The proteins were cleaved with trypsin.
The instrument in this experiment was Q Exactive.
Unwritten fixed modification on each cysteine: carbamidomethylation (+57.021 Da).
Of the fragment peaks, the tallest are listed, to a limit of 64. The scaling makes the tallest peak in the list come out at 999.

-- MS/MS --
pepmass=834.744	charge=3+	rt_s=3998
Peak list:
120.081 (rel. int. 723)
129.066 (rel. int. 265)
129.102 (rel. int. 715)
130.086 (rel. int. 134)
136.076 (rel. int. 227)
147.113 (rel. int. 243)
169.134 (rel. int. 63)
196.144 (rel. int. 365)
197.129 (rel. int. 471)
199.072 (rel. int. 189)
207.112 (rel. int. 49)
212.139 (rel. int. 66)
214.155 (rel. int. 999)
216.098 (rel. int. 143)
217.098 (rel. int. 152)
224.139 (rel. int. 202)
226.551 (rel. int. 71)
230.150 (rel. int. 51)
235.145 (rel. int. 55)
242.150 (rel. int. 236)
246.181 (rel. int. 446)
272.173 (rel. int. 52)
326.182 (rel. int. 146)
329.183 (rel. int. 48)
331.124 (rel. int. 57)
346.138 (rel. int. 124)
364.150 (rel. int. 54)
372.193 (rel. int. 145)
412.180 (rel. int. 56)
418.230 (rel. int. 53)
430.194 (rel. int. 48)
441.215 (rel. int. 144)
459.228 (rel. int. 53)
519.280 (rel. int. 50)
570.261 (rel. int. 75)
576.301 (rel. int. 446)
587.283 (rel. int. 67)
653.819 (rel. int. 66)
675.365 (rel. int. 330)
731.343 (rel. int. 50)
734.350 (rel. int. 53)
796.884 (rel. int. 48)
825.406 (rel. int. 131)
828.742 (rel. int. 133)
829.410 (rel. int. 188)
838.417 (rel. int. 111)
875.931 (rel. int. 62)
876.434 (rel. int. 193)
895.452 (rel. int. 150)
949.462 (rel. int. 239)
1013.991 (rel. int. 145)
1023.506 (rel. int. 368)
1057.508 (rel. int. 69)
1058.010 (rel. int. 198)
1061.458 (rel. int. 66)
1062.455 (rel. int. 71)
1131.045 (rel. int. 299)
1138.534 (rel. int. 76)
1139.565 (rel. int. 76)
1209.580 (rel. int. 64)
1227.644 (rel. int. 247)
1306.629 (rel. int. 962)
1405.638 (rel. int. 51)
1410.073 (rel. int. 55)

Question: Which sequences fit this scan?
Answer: QIFSEFTGGTKPADGAGYVGTGDVK
Conf.: secure, 99%

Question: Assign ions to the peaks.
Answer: 214.155 -> a2, 1306.629 -> y14, 120.081 -> F immonium, 129.102 -> y1-H2O, 246.181 -> y2, 576.301 -> y6, 1023.506 -> y11, 675.365 -> y7, 1131.045 -> y23++, 129.066 -> GA internal, 147.113 -> y1, 949.462 -> y20++, 242.150 -> b2, 136.076 -> Y immonium, 224.139 -> b2-H2O, 895.452 -> y9, 372.193 -> b3-NH3, 1013.991 -> y21++, 216.098 -> TGG internal, 130.086 -> y1-NH3, 828.742 -> precursor-H2O+++, 825.406 -> y18++, 346.138 -> FSE-H2O internal, 838.417 -> y8, 1138.534 -> y12, 1057.508 -> y22++, 587.283 -> b5-H2O, 212.139 -> TK-H2O internal, 653.819 -> y14++, 1209.580 -> y13, 875.931 -> y19++, 331.124 -> GTGD internal, 412.180 -> PADGA internal, 364.150 -> FSE internal, 459.228 -> b4-NH3, 734.350 -> b6-H2O, 418.230 -> y4, 230.150 -> TK internal, 731.343 -> b14-H2O++, 519.280 -> y5, 329.183 -> y7-H2O++

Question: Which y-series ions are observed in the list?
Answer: y1, y2, y4, y5, y6, y7, y8, y9, y11, y12, y13, y14, y18, y19, y20, y21, y22 and y23.